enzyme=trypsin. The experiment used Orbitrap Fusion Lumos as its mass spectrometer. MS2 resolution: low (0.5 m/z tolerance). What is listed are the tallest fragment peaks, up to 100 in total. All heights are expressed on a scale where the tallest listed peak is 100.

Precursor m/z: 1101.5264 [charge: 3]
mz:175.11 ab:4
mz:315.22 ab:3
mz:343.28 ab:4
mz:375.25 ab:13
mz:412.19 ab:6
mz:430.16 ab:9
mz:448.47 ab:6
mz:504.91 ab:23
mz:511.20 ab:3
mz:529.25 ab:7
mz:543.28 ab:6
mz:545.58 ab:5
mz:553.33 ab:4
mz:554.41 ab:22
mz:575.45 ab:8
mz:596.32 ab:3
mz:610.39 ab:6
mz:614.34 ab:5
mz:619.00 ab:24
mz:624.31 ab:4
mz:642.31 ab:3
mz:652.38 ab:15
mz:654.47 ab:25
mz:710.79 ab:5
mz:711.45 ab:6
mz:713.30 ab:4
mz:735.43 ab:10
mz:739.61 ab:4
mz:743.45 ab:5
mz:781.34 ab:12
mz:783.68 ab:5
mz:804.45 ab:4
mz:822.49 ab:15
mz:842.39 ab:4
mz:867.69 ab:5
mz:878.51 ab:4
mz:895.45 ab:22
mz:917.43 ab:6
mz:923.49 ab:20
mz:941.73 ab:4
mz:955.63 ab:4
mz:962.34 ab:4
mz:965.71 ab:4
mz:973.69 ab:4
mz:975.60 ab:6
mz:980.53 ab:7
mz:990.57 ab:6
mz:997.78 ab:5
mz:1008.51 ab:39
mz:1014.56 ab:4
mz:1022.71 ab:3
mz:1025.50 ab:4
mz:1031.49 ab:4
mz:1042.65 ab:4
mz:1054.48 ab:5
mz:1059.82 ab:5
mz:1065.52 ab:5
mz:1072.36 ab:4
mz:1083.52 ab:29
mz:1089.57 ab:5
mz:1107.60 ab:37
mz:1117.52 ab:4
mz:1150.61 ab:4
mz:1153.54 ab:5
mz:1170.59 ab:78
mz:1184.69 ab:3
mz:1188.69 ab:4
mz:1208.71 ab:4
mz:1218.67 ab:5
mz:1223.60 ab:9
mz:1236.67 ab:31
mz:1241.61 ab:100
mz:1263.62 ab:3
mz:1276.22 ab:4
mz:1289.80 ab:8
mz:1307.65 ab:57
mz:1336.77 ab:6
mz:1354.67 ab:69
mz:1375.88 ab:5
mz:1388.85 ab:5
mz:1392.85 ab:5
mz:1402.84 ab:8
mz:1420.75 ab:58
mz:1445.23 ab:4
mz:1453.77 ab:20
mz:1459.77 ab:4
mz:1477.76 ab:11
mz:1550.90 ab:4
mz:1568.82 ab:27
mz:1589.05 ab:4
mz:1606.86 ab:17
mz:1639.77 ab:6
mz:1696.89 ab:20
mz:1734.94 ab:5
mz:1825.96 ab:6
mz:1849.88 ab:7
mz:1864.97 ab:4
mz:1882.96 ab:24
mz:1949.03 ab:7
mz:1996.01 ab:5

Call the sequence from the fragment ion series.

The 3+ precursor ion, m/z 1101.5264, has neutral mass 3301.557 Da.

From the C-terminus, the y series, with water plus one proton (19.018) as its origin:
y1 175.11: +156.09 = R
y3 375.25: +200.14 = a gap that could be A + E, or L/I + S, or T + V
y5 575.45: +200.20 = a gap that could be A + E, or L/I + S, or T + V
y6 735.43: +159.98 = C(+57.02)
y7 822.49: +87.06 = S
y8 923.49: +101.00 = T
y9 1083.52: +160.03 = C(+57.02)
y10 1170.59: +87.07 = S
y11 1241.61: +71.02 = A
y12 1354.67: +113.06 = L/I
y13 1453.77: +99.10 = V
y14 1568.82: +115.05 = D
y15 1639.77: +70.95 = A
y16 1696.89: +57.12 = G
y17 1825.96: +129.07 = E
y18 1882.96: +57.00 = G
y19 1996.01: +113.05 = L/I
Subtract the last y ion from the whole peptide (MH+): 1306.55 = an open gap

b ladder from the N-terminus, baseline proton = 1.007:
b ion 553.33: +552.32 = an open gap
b ion 652.38: +99.05 = V
b ion 781.34: +128.96 = E
b ion 895.45: +114.11 = N
b ion 1008.51: +113.06 = L/I
b ion 1107.60: +99.09 = V
b ion 1236.67: +129.07 = E
b ion 1307.65: +70.98 = A
b ion 1420.75: +113.10 = L/I
b ion 1477.76: +57.01 = G
b ion 1606.86: +129.10 = E
b ion 1734.94: +128.08 = a gap that could be K/Q, or A + G
b ion 1849.88: +114.94 = D
b ion 1949.03: +99.15 = V

The steps fix {552.32}VENLVEALGEGADVLASC[+57.0215]TSC[+57.0215]{200.20}{200.14}R, where a mass stands for residues that they leave open. I and L are not distinguished.

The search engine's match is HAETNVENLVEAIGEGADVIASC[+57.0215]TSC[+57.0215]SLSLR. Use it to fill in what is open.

552.32: HAETN, 552.229 by calculation
200.20: SL, 200.116 by calculation
200.14: SL, 200.116 by calculation
The whole peptide comes to 3301.555 Da, against 3301.557 measured.

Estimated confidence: confident, 99%
Labelled peaks: y1 (175.11); y3 (375.25); b9++ (504.91); b5 (553.33); b10++ (554.41); y5 (575.45); b11++ (619.00); b6 (652.38); b12++ (654.47); y6 (735.43); b14++ (739.61); b7 (781.34); y7 (822.49); b8-NH3 (878.51); b8 (895.45); y8 (923.49); a9 (980.53); b9 (1008.51); b20++ (1031.49); y9-H2O (1065.52); y9 (1083.52); b10 (1107.60); y10-NH3 (1153.54); y10 (1170.59); b11-H2O (1218.67); y11-H2O (1223.60); b11 (1236.67); y11 (1241.61); b12 (1307.65); y12-H2O (1336.77); y12 (1354.67); y26++ (1375.88); b13-H2O (1402.84); b13 (1420.75); y13 (1453.77); b14-H2O (1459.77); b14 (1477.76); y14 (1568.82); b15 (1606.86); y15 (1639.77); y16 (1696.89); b17 (1734.94); y17 (1825.96); b18 (1849.88); y18 (1882.96); b19 (1949.03); y19 (1996.01)